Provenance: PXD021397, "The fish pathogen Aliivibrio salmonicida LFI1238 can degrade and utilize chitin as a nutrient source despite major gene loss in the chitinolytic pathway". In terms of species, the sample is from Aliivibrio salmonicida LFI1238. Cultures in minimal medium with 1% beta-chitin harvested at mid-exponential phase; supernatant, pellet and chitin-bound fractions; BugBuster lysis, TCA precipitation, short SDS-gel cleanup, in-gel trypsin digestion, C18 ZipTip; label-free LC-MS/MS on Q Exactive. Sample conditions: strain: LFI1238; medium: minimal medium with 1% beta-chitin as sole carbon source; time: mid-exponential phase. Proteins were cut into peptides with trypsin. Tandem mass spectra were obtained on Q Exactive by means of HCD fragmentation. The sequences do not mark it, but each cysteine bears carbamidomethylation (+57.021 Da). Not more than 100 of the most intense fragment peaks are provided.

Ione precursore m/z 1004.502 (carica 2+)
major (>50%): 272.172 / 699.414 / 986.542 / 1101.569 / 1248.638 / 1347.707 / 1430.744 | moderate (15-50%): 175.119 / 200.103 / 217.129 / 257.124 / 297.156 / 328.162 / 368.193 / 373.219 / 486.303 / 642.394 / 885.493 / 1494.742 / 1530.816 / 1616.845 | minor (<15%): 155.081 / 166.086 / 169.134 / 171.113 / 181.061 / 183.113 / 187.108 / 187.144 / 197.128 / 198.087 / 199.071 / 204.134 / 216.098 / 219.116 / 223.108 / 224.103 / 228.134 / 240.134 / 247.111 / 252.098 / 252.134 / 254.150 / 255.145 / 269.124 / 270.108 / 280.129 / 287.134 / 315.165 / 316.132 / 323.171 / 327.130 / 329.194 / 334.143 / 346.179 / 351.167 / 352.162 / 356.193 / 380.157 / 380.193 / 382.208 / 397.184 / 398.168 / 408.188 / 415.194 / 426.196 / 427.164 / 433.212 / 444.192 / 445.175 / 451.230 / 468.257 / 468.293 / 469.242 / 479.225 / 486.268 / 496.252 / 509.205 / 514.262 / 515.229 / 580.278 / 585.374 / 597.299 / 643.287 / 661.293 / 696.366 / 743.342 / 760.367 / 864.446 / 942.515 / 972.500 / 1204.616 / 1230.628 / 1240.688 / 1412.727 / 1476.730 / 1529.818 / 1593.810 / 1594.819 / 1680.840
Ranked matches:
* AGAQSVM(ox)VFDTWGGVLTPR | confident, 99%
PTMs: oxidation on M7
Elemental formula: C89H138N24O27S
Bonds covered: 16 of 18
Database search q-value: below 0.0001
Protein: Uroporphyrinogen decarboxylase (hemE, B6ENB7)
Fragment assignments:
mz,ion
175.12,y(1)
187.11,internal SV
198.09,internal QS-H2O
200.10,b(3)
216.10,internal QS
219.12,internal VM(ox)-CO
247.11,internal VM(ox)
255.15,y(2)-NH3
257.12,internal GAQ
269.12,internal AQS-H2O
272.17,y(2)
287.13,internal AQS
297.16,internal QSV-H2O
315.17,internal QSV
316.13,internal SVM(ox)-H2O
328.16,b(4)
334.14,internal SVM(ox)
346.18,internal VM(ox)V
356.19,y(3)-NH3
373.22,y(3)
397.18,b(5)-H2O
398.17,b(5)-NH3
415.19,b(5)
433.21,internal SVM(ox)V
468.29,y(4)-H2O
486.27,a(6)
486.30,y(4)
496.25,b(6)-H2O
509.21,internal M(ox)VFD
514.26,b(6)
585.37,y(5)
597.30,b(7)-CH4SO
642.39,y(6)
643.29,b(7)-H2O
661.29,b(7)
696.37,b(8)-CH4SO
699.41,y(7)
743.34,b(8)-NH3
760.37,b(8)
885.49,y(8)
972.50,precursor-CH4SO++
986.54,y(9)
1101.57,y(10)
1230.63,y(11)-H2O
1248.64,y(11)
1347.71,y(12)
1430.74,y(13)-CH4SO
1476.73,y(13)-H2O
1494.74,y(13)
1529.82,y(14)-CH4SO
1530.82,y(14)-CH4SO isotope
1593.81,y(14)
1594.82,y(14) isotope
1616.85,y(15)-CH4SO
1680.84,y(15)